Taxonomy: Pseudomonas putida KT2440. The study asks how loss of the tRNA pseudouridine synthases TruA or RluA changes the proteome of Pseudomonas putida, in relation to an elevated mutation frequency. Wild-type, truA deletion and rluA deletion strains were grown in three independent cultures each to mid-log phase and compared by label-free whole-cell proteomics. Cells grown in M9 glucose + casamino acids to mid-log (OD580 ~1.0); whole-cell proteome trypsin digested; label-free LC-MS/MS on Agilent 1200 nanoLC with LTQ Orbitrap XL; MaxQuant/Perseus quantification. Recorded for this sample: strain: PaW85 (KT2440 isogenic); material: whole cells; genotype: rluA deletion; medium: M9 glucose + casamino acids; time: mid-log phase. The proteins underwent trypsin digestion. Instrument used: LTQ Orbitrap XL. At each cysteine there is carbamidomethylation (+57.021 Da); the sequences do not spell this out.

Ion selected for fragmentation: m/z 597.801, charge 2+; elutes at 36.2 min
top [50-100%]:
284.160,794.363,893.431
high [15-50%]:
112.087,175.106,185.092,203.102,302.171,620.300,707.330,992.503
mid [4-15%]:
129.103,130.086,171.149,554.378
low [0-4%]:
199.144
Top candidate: TTVVSSPSSSSR
Est. probability: 90%
Runners-up: n/a
Elemental formula: C47H83N15O21; Bonds covered: 5 of 11; Observed mass: 1193.587 Da; Order taken from the database: P7-R12
Peak identities: imm(R-NH3) 112.09, int VV-CO 171.15, a2+ 175.11, b2-H2O+ 185.09, int VV 199.14, b2+ 203.10, b3-H2O+ 284.16, b3+ 302.17, y6+ 620.30, y7+ 707.33, y8+ 794.36, y9+ 893.43, y10+ 992.50